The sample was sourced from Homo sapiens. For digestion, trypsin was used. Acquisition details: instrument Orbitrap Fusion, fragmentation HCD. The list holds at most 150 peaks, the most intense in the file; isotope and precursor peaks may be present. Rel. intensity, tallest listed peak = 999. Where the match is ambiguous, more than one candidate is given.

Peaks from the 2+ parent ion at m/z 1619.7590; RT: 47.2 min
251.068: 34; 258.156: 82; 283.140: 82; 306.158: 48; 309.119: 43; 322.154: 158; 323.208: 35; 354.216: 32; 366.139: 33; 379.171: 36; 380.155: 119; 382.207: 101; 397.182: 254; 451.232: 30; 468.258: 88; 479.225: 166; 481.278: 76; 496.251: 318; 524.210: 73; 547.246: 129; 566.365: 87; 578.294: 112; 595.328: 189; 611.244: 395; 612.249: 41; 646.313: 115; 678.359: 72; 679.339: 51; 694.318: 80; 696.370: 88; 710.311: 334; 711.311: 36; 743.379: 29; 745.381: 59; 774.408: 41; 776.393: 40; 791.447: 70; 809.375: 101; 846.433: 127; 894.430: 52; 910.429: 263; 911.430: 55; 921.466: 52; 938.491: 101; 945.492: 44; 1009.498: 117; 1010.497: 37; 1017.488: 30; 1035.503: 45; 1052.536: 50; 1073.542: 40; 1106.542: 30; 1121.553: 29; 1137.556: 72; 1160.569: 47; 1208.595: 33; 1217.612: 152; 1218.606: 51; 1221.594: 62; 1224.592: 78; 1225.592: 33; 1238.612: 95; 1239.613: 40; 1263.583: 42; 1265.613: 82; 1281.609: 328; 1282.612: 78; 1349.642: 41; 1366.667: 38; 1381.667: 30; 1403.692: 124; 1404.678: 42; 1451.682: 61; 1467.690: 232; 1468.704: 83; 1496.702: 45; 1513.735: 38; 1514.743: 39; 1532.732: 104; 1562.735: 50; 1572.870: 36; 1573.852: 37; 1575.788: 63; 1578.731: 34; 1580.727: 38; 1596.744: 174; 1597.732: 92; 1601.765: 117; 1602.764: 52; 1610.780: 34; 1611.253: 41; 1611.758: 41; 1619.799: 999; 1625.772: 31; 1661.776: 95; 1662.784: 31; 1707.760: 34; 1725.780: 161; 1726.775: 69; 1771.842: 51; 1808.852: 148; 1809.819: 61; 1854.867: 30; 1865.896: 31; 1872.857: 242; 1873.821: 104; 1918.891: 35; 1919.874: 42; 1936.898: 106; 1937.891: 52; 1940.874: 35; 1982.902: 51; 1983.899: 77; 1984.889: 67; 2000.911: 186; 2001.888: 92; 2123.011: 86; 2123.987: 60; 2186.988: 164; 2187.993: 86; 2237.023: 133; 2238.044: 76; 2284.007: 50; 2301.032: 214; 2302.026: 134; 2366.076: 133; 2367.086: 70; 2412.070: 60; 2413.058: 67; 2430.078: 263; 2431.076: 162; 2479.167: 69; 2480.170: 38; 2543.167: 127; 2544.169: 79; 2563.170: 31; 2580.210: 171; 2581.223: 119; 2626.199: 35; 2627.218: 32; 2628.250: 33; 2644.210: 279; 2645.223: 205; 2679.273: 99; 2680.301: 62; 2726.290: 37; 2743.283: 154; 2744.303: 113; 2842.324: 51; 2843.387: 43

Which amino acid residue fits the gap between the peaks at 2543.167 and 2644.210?
Gap 101.043: threonine (T), residue mass 101.048.

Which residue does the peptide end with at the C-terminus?
Arginine [R].

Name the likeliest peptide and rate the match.
1. NPNAVVTLENWQFEEWGSQVTVVSSDM[+15.9949]R (confidence 0.99)

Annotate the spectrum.
611.244 [y5], 710.311 [y6], 1281.609 [y12], 496.251 [b5], 2644.210 [y22], 2430.078 [y20], 910.429 [y8], 397.182 [b4], 1872.857 [y16], 1467.690 [y13], 2301.032 [y19], 2645.223 [y22 isotope], 595.328 [b6], 2000.911 [y17], 1596.744 [y14], 2580.210 [y22-CH4SO], 479.225 [b5-NH3], 2186.988 [y18], 2431.076 [y20 isotope], 1725.780 [y15], 322.154 [y2], 2743.283 [y23], 1217.612 [y12-CH4SO], 1808.852 [y16-CH4SO], 2302.026 [y19 isotope], 2366.076 [y20-CH4SO], 2237.023 [y19-CH4SO], 547.246 [y5-CH4SO], 846.433 [y8-CH4SO], 2543.167 [y21], 1403.692 [y13-CH4SO], 380.155 [b4-NH3], 2581.223 [y22-CH4SO isotope], 1009.498 [y9], 646.313 [y6-CH4SO], 2744.303 [y23 isotope], 578.294 [b6-NH3], 1936.898 [y17-CH4SO], 1532.732 [y14-CH4SO], 809.375 [y7], 382.207 [internal-PNAV], 938.491 [b9], 2679.273 [y23-CH4SO], 1238.612 [b11], 1661.776 [y15-CH4SO], 468.258 [a5], 696.370 [b7], 2187.993 [y18 isotope], 1468.704 [y13 isotope], 283.140 [internal-PNA], 258.156 [y2-CH4SO], 2544.169 [y21 isotope], 1282.612 [y12 isotope], 1224.592 [y11], 1983.899 [y17-NH3], 481.278 [internal-PNAVV], 2238.044 [y19-CH4SO isotope], 524.210 [y4], 1137.556 [y10], 678.359 [b7-H2O], 2367.086 [y20-CH4SO isotope], 791.447 [b8-H2O], 1726.775 [y15 isotope], 2479.167 [y21-CH4SO], 1984.889 [y17-NH3 isotope], 2413.058 [y20-H2O isotope], 1221.594 [b11-NH3], 2412.070 [y20-H2O], 745.381 [y7-CH4SO], 911.430 [y8 isotope], 921.466 [b9-NH3], 1937.891 [y17-CH4SO isotope], 1982.902 [y17-H2O], 1218.606 [y12-CH4SO isotope], 1771.842 [b15], 2842.324 [y24], 679.339 [b7-NH3], 2284.007 [y19-NH3], 1562.735 [y27^2+], 1052.536 [b10], 1496.702 [b13-NH3], 1035.503 [b10-NH3], 309.119 [b3-NH3], 1263.583 [y12-H2O], 1611.253 [prec-NH3^2+], 612.249 [y5 isotope], 1611.758 [prec-NH3^2+ isotope], 1349.642 [b12-NH3], 1239.613 [b11 isotope], 1514.743 [b13 isotope], 1513.735 [b13], 2480.170 [y21-CH4SO isotope], 1366.667 [b12], 1010.497 [y9 isotope], 2726.290 [y23-NH3], 379.171 [b4-H2O], 711.311 [y6 isotope], 1940.874 [b16-NH3], 2626.199 [y22-H2O], 1578.731 [y14-H2O], 1707.760 [y15-H2O], 1610.780 [prec-H2O^2+], 1225.592 [y11 isotope], 2627.218 [y22-H2O isotope], 1625.772 [b14-NH3], 1662.784 [y15-CH4SO isotope], 1854.867 [y16-H2O]

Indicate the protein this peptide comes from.
Protein arginine N-methyltransferase 5 (PRMT5, O14744), residues 394 to 421.

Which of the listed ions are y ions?
y2, y4, y5, y6, y7, y8, y9, y10, y11, y12, y13, y14, y15, y16, y17, y18, y19, y20, y21, y22, y23, y24 and y27.

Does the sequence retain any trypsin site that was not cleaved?
Missed sites: 0.

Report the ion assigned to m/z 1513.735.
The identity of the m/z 1513.735 peak is b13: the first 13 residues (NPNAVVTLENWQF), charge 1+.